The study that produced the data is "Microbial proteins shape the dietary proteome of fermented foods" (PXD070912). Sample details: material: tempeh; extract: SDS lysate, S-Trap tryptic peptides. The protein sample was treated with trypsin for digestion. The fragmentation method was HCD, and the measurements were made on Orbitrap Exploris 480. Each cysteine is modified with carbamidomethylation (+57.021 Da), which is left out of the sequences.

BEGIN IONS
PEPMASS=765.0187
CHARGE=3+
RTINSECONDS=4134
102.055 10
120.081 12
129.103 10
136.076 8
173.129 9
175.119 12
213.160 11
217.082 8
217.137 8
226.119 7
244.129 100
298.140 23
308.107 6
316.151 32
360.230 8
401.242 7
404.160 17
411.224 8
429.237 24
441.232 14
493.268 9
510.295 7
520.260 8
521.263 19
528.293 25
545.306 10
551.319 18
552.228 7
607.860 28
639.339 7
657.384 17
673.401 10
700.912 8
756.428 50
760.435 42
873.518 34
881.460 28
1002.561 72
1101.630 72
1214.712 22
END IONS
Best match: MIYPGCPSTFEEPQQPQQR (0.60)
Neutral mass: 2292.034 Da
Annotation:
881.460	y(7)
528.293	y(4)
441.232	y(7) 2+
120.081	imm. F
175.119	y(1)
102.055	imm. E
217.137	a(2)
136.076	imm. Y